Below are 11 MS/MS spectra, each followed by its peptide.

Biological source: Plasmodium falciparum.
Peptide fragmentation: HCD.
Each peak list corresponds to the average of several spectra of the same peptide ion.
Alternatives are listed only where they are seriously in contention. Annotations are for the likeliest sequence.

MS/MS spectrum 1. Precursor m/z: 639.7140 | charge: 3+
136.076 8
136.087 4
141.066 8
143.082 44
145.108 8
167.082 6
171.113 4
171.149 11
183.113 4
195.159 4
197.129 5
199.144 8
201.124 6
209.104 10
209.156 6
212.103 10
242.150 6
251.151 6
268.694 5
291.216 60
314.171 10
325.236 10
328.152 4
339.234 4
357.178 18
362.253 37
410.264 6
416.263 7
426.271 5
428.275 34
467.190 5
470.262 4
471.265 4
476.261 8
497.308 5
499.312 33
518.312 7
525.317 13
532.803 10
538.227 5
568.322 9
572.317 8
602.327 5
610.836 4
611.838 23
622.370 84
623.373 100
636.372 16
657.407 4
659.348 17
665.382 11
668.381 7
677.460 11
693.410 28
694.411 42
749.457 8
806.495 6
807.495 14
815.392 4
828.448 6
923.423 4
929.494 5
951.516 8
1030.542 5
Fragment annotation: y4 = 518.312; y5 +F = 665.382; y6 +Y = 828.448; y7 +T = 929.494; y8 +T = 1030.542; y9++ +I = 572.317; b1++ +[iTRAQ4plex]-K[iTRAQ4plex] = 209.156; b3 +FL = 677.460; b3++ = 339.234; b11++ = 806.495; y10-H2O++ = 611.838; y11-H2O++ = 668.381; Y immonium = 136.076; whole tag = 145.108
Top hit: [iTRAQ4plex]-K[iTRAQ4plex]FLPITTYFLVMR
Posterior probability: 0.90
From protein: Cytoadherence-linked asexual protein 3.1 (CLAG3.1, O77310)

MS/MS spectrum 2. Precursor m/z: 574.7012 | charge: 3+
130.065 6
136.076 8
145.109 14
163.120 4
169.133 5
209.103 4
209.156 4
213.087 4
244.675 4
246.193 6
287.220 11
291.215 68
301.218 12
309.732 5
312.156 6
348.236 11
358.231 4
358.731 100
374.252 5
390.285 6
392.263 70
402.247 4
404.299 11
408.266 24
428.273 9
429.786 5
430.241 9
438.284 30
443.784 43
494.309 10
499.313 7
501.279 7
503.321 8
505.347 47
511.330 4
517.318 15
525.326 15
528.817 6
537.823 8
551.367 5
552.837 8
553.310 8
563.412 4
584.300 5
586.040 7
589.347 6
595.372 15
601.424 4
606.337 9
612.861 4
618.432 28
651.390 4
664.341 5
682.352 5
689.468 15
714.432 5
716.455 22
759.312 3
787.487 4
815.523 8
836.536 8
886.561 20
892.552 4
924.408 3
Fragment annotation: y1 +K[iTRAQ4plex] = 291.215; y2 +T = 392.263; y3 +I = 505.347; y4 +L = 618.432; y5 +A = 689.468; y6 +F = 836.536; b1++ +[iTRAQ4plex]-K[iTRAQ4plex] = 209.156; b2++ +A = 244.675; b3 +L = 601.424; b3++ = 301.218; b4 +D = 716.455; b4++ = 358.731; b5 +V = 815.523; b5++ = 408.266; b6 +A = 886.561; b6++ = 443.784; b7++ +F = 517.318; b8++ +A = 552.837; y2-H2O = 374.252; whole tag = 145.109
Top hit: [iTRAQ4plex]-K[iTRAQ4plex]ALDVAFALITK[iTRAQ4plex]
Posterior probability: 0.99

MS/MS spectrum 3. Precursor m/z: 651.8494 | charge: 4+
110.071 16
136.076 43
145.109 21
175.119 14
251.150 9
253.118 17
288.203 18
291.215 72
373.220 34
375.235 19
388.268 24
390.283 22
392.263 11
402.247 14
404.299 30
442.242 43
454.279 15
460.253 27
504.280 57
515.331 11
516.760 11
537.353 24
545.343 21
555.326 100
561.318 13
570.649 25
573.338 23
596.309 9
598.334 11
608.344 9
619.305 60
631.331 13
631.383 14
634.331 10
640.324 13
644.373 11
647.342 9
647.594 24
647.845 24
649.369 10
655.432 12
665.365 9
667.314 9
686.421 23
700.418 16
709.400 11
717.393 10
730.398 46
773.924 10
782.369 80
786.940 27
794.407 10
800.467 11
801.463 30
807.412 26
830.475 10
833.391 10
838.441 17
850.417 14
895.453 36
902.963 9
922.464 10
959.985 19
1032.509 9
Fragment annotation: y1 +R = 175.119; y2 +L = 288.203; y3 +S = 375.235; y4 +E = 504.280; y5 +D = 619.305; y6 +Y = 782.369; y7 +L = 895.453; y8 +H = 1032.509; y8++ = 516.760; y10++ +K[iTRAQ4plex]I = 709.400; y11++ +E = 773.924; y12++ +E = 838.441; y13++ +E = 902.963; y14++ +N = 959.985; y14+++ = 640.324; b2 +[iTRAQ4plex]-ID = 373.220; b3 +S = 460.253; b4 +I = 573.338; b5 +I = 686.421; b6 +N = 800.467; b10++ = 730.398; b11++ +I = 786.940; b12+++ +H = 570.649; b13+++ +L = 608.344; b3-H2O = 442.242; b4-H2O = 555.326; a4 = 545.343; precursor-H2O++++ = 647.342; precursor-NH3++++ = 647.594; internal IH = 251.150; internal EK[iTRAQ4plex] = 402.247; internal EK[iTRAQ4plex]I = 515.331; internal EEK[iTRAQ4plex]I = 644.373; H immonium = 110.071; Y immonium = 136.076; whole tag = 145.109; precursor-NH3++++ isotope = 647.845
Top hit: [iTRAQ4plex]-IDSIINEEEK[iTRAQ4plex]IHLYDESLR
Posterior probability: 0.99

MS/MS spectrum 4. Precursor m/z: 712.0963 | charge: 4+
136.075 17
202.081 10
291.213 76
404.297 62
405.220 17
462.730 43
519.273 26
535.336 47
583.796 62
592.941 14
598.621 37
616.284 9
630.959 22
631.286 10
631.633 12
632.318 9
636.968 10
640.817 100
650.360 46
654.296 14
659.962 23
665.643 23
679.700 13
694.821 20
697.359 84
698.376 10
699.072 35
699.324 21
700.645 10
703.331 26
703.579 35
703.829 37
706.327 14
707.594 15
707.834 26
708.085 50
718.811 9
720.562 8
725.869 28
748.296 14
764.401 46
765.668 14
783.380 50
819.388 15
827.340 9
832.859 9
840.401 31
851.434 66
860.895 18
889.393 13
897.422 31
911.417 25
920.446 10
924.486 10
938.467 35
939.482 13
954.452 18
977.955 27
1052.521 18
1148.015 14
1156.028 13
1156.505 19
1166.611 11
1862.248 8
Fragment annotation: y1 +K[iTRAQ4plex] = 291.213; y2 +L = 404.297; y3 +M = 535.336; y4 +D = 650.360; y5 +N = 764.401; y6 +S = 851.434; y7 +S = 938.467; y8 +N = 1052.521; b4++ = 405.220; b5++ +D = 462.730; b6++ +I = 519.273; b7++ +E = 583.796; b8++ +N = 640.817; b9++ +L = 697.359; b10++ +G = 725.869; b11++ +D = 783.380; b12++ +N = 840.401; b13++ +N = 897.422; b14++ +N = 954.452; b18++ = 1156.028; y7-H2O = 920.446; precursor-H2O++++ = 707.594; precursor-NH3++++ = 707.834; internal NS = 202.081; Y immonium = 136.075; precursor-NH3++++ isotope = 708.085; y7 isotope = 939.482
Top hit: [iTRAQ4plex]-K[iTRAQ4plex]NYDDIENLGDNNNSSNDMLK[iTRAQ4plex]
Posterior probability: 0.99

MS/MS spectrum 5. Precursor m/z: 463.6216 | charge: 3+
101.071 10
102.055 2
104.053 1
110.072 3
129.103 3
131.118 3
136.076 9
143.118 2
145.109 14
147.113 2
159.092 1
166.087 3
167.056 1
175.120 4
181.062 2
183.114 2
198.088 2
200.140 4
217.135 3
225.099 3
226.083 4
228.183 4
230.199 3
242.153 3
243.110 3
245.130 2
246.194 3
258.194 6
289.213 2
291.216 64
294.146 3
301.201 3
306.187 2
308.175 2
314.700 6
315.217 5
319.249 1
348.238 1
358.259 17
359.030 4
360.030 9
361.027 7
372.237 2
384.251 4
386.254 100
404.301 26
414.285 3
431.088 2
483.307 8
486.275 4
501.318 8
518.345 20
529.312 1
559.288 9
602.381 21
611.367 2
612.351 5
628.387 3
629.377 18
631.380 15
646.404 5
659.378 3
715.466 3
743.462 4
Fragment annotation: y1 +K[iTRAQ4plex] = 291.216; y2 +L = 404.301; y3 +N = 518.345; y4 +Q = 646.404; b1 +[iTRAQ4plex]-L = 258.194; b2 +G = 315.217; b3 +A = 386.254; b4 +P = 483.307; b6 +FL = 743.462; y3-NH3 = 501.318; y4-H2O = 628.387; y4-NH3 = 629.377; y8-NH3++ = 529.312; a1 = 230.199; a3 = 358.259; a6 = 715.466; internal PF-CO = 217.135; internal LQ = 242.153; internal QN = 243.110; internal PF = 245.130; internal PFLQ = 486.275; Q immonium = 101.071; whole tag = 145.109
Top hit: [iTRAQ4plex]-LGAPFLQNLK[iTRAQ4plex]
Posterior probability: 0.99
From protein: Ornithine aminotransferase (OAT, Q6LFH8)

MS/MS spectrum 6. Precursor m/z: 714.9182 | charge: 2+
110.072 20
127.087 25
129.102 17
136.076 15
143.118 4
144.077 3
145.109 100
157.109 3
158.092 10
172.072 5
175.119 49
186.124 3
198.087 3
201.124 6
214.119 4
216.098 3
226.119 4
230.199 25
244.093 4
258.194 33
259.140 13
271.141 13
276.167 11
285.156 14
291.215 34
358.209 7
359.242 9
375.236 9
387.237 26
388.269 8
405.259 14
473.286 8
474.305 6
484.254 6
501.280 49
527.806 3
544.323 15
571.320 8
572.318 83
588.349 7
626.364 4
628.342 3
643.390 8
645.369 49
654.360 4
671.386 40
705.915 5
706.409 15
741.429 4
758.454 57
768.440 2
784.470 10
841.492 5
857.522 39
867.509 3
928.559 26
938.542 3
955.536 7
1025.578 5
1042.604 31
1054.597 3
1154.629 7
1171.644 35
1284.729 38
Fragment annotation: y1 +R = 175.119; y2 +T = 276.167; y3 +V = 375.236; y4 +V = 474.305; y5 +N = 588.349; y6 +G = 645.369; y7 +I = 758.454; y8 +V = 857.522; y9 +A = 928.559; y10 +N = 1042.604; y11 +E = 1171.644; b1 +[iTRAQ4plex]-L = 258.194; b2 +E = 387.237; b3 +N = 501.280; b4 +A = 572.318; b5 +V = 671.386; b6 +I = 784.470; b7 +G = 841.492; b8 +N = 955.536; b9 +V = 1054.597; y1-H2O = 157.109; y1-NH3 = 158.092; y2-NH3 = 259.140; y3-NH3 = 358.209; y5-NH3 = 571.320; y6-NH3 = 628.342; y7-NH3 = 741.429; y10-NH3 = 1025.578; y11-NH3 = 1154.629; b3-NH3 = 484.254; b5-NH3 = 654.360; a1 = 230.199; a2 = 359.242; a3 = 473.286; a4 = 544.323; a5 = 643.390; precursor-H2O++ = 705.915; precursor-NH3++ = 706.409; internal GN-CO = 144.077; internal GN = 172.072; internal NV-CO = 186.124; internal VT = 201.124; internal NV = 214.119; internal EN-CO = 216.098; internal EN = 244.093; internal GNV = 271.141; internal NAV = 285.156; whole tag = 145.109
Top hit: [iTRAQ4plex]-LENAVIGNVVTR
Posterior probability: 0.99

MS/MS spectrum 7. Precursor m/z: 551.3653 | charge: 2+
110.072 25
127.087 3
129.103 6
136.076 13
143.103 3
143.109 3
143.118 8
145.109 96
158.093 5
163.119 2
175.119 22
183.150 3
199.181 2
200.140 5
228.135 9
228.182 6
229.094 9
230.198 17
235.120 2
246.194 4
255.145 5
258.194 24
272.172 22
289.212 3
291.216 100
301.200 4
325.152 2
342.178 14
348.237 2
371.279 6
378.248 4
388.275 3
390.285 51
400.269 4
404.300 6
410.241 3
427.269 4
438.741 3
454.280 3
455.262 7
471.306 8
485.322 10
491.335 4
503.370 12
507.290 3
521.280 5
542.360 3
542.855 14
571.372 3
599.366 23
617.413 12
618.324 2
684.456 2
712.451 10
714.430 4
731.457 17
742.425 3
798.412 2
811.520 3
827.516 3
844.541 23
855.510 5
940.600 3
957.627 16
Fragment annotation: y1 +K[iTRAQ4plex] = 291.216; y2 +V = 390.285; y3 +I = 503.370; y4 +N = 617.413; y5 +N = 731.457; y6 +I = 844.541; b1 +[iTRAQ4plex]-I = 258.194; b2 +I = 371.279; b3 +N = 485.322; b4 +N = 599.366; b5 +I = 712.451; b6 +V = 811.520; y5-NH3 = 714.430; y6-NH3 = 827.516; a1 = 230.198; a4 = 571.372; a5 = 684.456; precursor-H2O++ = 542.360; precursor-NH3++ = 542.855; internal IN-CO = 200.140; internal IN = 228.135; internal NN = 229.094; internal INN = 342.178; internal INNI = 455.262; whole tag = 145.109
Top hit: [iTRAQ4plex]-IINNIVK[iTRAQ4plex]
Posterior probability: 0.99

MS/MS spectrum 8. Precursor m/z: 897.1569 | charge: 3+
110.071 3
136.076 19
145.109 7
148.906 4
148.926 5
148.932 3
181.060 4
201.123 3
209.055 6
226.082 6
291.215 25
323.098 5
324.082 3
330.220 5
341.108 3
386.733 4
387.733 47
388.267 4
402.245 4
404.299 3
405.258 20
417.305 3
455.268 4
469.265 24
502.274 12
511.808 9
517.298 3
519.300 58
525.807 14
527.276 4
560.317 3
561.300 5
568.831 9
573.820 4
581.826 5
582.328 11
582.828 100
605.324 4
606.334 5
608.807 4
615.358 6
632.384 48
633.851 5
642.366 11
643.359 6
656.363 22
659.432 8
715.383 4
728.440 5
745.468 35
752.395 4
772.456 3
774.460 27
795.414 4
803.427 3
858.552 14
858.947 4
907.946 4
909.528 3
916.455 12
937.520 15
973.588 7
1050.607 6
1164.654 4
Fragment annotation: y1 +K[iTRAQ4plex] = 291.215; y2 +N = 405.258; y3 +N = 519.300; y4 +I = 632.384; y5 +L = 745.468; y6 +I = 858.552; y7 +D = 973.588; b1 +[iTRAQ4plex]-K[iTRAQ4plex] = 417.305; b3 +LE = 659.432; b3++ = 330.220; b4 +D = 774.460; b4++ = 387.733; b5 +Y = 937.520; b5++ = 469.265; b6 +L = 1050.607; b6++ = 525.807; b7 +N = 1164.654; b7++ = 582.828; b8++ +F = 656.363; b11++ +YNQ = 858.947; b12++ +D = 916.455; y3-NH3 = 502.274; y4-NH3 = 615.358; y5-NH3 = 728.440; b6-NH3++ = 517.298; b7-H2O++ = 573.820; b12-NH3++ = 907.946; a5 = 909.528; internal LINN = 455.268; Y immonium = 136.076; whole tag = 145.109
Top hit: [iTRAQ4plex]-K[iTRAQ4plex]LEDYLNFYNQDILINNK[iTRAQ4plex]
Posterior probability: 0.99

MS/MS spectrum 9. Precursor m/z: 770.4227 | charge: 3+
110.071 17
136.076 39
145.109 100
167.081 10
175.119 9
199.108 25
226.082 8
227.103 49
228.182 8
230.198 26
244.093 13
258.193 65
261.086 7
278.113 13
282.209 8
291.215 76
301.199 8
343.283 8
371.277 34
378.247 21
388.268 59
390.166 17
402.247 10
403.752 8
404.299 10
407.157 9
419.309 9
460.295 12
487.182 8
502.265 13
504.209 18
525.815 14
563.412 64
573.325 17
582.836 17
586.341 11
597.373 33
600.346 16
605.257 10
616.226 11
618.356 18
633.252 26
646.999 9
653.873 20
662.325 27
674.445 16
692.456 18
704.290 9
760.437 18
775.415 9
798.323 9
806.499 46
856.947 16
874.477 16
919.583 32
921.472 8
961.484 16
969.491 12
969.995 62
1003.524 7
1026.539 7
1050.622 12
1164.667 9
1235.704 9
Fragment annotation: y1 +K[iTRAQ4plex] = 291.215; y2 +K[iTRAQ4plex] = 563.412; y2++ = 282.209; y3 +E = 692.456; y4 +N = 806.499; y4++ = 403.752; y5 +L = 919.583; y5++ = 460.295; y6 +M = 1050.622; y6++ = 525.815; y7 +N = 1164.667; y7++ = 582.836; y8 +A = 1235.704; y8++ = 618.356; y9++ +A = 653.873; y11++ +NE = 775.415; y12++ +Y = 856.947; y13++ +E = 921.472; y14++ +P = 969.995; y14+++ = 646.999; y15++ +I = 1026.539; b1 +[iTRAQ4plex]-L = 258.193; b2 +I = 371.277; b4 +PE = 597.373; b5 +Y = 760.437; b6 +N = 874.477; b7 +E = 1003.524; y3-H2O = 674.445; y14-NH3++ = 961.484; a1 = 230.198; a2 = 343.283; internal PE-CO = 199.108; internal NE-H2O = 226.082; internal PE = 227.103; internal NE = 244.093; internal YN = 278.113; internal PEY = 390.166; internal EK[iTRAQ4plex] = 402.247; internal EYN = 407.157; internal PEYN = 504.209; internal PEYNE = 633.252; internal PEYNEA = 704.290; Y immonium = 136.076; whole tag = 145.109
Top hit: [iTRAQ4plex]-LIPEYNEAANMLNEK[iTRAQ4plex]K[iTRAQ4plex]
Posterior probability: 0.99

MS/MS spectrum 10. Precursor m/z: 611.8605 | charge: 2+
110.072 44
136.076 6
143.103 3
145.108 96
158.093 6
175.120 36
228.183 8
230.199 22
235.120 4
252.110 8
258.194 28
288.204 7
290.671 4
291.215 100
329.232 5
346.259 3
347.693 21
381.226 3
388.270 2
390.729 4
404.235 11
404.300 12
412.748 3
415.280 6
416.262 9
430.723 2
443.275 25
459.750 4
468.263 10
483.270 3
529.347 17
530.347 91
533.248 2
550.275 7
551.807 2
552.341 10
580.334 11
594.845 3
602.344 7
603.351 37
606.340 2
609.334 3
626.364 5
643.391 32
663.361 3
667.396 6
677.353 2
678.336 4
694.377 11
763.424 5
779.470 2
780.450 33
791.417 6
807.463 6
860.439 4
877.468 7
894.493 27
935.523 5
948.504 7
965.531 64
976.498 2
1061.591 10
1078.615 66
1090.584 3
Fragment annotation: y1 +R = 175.120; y2 +L = 288.204; y3 +Q = 416.262; y4 +L = 529.347; y5 +N = 643.391; y6 +H = 780.450; y6++ = 390.729; y7 +N = 894.493; y8 +A = 965.531; y8++ = 483.270; b1 +[iTRAQ4plex]-L = 258.194; b2 +A = 329.232; b3 +N = 443.275; b4 +H = 580.334; b4++ = 290.671; b5 +N = 694.377; b5++ = 347.693; b6 +L = 807.463; b6++ = 404.235; b7 +Q = 935.523; b7++ = 468.263; y1-NH3 = 158.093; y5-NH3 = 626.364; y6-NH3 = 763.424; y7-NH3 = 877.468; y8-NH3 = 948.504; b5-NH3 = 677.353; b7-NH3++ = 459.750; a1 = 230.199; a3 = 415.280; a4 = 552.341; a6 = 779.470; precursor-NH3++ = 603.351; internal NH = 252.110; H immonium = 110.072; whole tag = 145.108
Top hit: [iTRAQ4plex]-LANHNLQLR
Posterior probability: 0.99

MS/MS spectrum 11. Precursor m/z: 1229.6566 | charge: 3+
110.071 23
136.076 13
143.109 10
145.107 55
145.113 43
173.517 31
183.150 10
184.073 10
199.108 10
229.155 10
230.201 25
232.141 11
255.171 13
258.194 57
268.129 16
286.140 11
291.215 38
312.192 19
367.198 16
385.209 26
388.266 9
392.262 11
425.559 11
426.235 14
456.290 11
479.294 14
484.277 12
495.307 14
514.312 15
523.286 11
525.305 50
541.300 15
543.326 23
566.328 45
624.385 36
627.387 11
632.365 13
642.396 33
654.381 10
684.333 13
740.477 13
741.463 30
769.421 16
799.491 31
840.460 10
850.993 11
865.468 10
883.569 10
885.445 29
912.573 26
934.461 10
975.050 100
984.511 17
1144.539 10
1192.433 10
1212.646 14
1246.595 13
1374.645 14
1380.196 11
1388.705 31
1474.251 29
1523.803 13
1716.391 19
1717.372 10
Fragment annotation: y1 +K[iTRAQ4plex] = 291.215; y2 +T = 392.262; y3 +S = 479.294; y4 +S = 566.328; y7 +GFD = 885.445; y8 +V = 984.511; y9 +C[Carbamidomethyl] = 1144.539; y11 +ET = 1374.645; y24++ = 1388.705; b1 +[iTRAQ4plex]-I = 258.194; b3 +PT = 456.290; b4 +S = 543.326; b5 +V = 642.396; b6 +V = 741.463; y24-NH3++ = 1380.196; b5-H2O = 624.385; a1 = 230.201; internal PTS-H2O = 268.129; internal PTS = 286.140; internal PLT = 312.192; internal PTSV = 385.209; internal PTSVV = 484.277; internal PTSVVG = 541.300; H immonium = 110.071; whole tag = 145.107
Top hit: [iTRAQ4plex]-IPTSVVGIPLTGSNNLIHELIETC[Carbamidomethyl]VGFDSSTK[iTRAQ4plex]
Posterior probability: 0.90